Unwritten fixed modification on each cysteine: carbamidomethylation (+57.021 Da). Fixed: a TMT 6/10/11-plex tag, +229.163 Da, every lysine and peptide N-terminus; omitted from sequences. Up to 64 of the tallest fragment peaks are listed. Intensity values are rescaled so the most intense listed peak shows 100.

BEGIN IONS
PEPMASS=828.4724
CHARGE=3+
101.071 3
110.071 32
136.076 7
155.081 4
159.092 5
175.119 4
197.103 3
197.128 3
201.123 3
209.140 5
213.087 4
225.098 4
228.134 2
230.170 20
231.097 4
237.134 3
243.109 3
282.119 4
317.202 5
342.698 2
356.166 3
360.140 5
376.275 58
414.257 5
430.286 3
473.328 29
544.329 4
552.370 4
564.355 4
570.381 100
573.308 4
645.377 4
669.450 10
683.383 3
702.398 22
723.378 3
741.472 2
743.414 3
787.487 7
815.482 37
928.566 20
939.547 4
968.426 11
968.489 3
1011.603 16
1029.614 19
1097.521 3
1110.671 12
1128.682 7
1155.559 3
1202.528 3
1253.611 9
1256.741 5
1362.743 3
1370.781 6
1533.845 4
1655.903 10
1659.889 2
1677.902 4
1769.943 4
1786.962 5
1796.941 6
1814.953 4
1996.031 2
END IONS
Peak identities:
- 376.275: y1
- 473.328: y2
- 570.381: y3
- 669.450: y4
- 317.202: b1
- 430.286: b2
- 544.329: b3
- 645.377: b4
- 702.398: b5
- 815.482: b6
- 928.566: b7
- 1029.614: b8
- 1128.682: b9
- 1256.741: b10
- 1370.781: b11
- 1533.845: b12
- 1677.902: b14
- 1814.953: b15
- 552.370: y3-H2O
- 1011.603: b8-H2O
- 1110.671: b9-H2O
- 1659.889: b14-H2O
- 1796.941: b15-H2O
- 787.487: a6
- 1786.962: a15
- 197.103: int SH-CO
- 197.128: int VP
- 201.123: int TV
- 209.140: int HV-CO
- 225.098: int SH
- 228.134: int LN
- 237.134: int HV
- 243.109: int QN
- 282.119: int GSH
- 101.071: imm. Q
- 110.071: imm. H
- 136.076: imm. Y
- 230.170: tag ion
Leading candidate: SLNTGIITVQNYGSHVPPK [almost certain, 99%]
Modifications: only the fixed ones; Molecular formula: C106[13C]8H185N27[15N]2O32; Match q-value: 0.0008; Source protein: Disintegrin and metalloproteinase domain-containing protein 10 (ADAM10, O14672); Residues: 357-375; Measured neutral mass: 2482.395 Da

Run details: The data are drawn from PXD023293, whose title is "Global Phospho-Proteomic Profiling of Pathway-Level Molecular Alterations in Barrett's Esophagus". Taxon: Homo sapiens. Cleavage enzyme: trypsin. The mass spectrometer was Q Exactive HF-X. Charge deconvolution was applied to those fragments whose charge was readable.